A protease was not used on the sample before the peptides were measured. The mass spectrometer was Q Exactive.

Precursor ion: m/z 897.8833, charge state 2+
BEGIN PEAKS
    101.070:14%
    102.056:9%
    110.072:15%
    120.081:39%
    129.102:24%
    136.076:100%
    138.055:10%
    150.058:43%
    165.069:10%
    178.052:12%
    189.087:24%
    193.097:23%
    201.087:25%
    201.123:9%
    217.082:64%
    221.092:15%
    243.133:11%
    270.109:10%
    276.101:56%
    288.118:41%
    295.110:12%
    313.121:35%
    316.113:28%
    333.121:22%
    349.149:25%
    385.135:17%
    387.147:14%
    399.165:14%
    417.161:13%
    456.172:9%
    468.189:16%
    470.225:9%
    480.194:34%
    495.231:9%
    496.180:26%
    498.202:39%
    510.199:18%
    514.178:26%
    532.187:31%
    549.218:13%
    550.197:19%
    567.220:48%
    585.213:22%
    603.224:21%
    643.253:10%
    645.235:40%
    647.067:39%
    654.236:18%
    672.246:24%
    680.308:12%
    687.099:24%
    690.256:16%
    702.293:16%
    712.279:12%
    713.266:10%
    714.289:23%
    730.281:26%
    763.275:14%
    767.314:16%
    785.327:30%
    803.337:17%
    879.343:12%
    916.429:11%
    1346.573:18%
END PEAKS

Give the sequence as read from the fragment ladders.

A precursor at m/z 897.8833 with charge 2+ means a neutral mass of 1793.752 Da.

Here is the y series, read from the C-terminus and starting from water plus a proton (19.018):
y1 150.058: +131.040 = M
y2 313.121: +163.063 = Y
y4 498.202: +185.081 = tentatively A + N, or G + Q, order unknown
y5 645.235: +147.033 = M(+15.99)
y7 879.343: +234.108 = tentatively A + Y, or F + S, or H + P, order unknown
Final y -> MH+: 915.42 = a gap, left open

Take a proton (1.007) as the start and read the b series from the N-terminus:
b2 217.082: +216.075 = tentatively D + T, or E + S, order unknown
b3 288.118: +71.036 = A
b4 417.161: +129.043 = E
b5 532.187: +115.026 = D
b6 603.224: +71.037 = A
b7 690.256: +87.032 = S
b8 803.337: +113.081 = L/I
b9 916.429: +113.092 = L/I

So far the sequence reads <216.075>AEDASLL<234.108>M(ox)<185.081>YM, with masses in place of the unread parts. L is written for L/I.

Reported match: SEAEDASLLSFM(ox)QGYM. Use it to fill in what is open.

The gap of 216.075 is SE, calculated 216.075.
The gap of 234.108 is SF, calculated 234.100.
The gap of 185.081 is QG, calculated 185.080.
Peptide mass: 1793.749 Da (calculated).

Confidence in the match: very high
Annotation: 136.08 is imm(Y); 217.08 is b2; 276.10 is M(ox)Q internal; 150.06 is y1; 288.12 is b3; 645.24 is y5; 498.20 is y4; 120.08 is imm(F); 313.12 is y2; 480.19 is y4-H2O; 532.19 is b5; 785.33 is b8-H2O; 316.11 is AED internal; 514.18 is b5-H2O; 201.09 is EA internal; 349.15 is QGY internal; 672.25 is b7-H2O; 189.09 is a2; 193.10 is GY-CO internal; 585.21 is b6-H2O; 333.12 is M(ox)QG internal; 603.22 is b6; 510.20 is SFM(ox)Q internal; 803.34 is b8; 690.26 is b7; 221.09 is GY internal; 101.07 is imm(Q); 417.16 is b4; 295.11 is y2-H2O; 879.34 is y7; 916.43 is b9; 270.11 is b3-H2O; 102.06 is imm(E); 201.12 is SL internal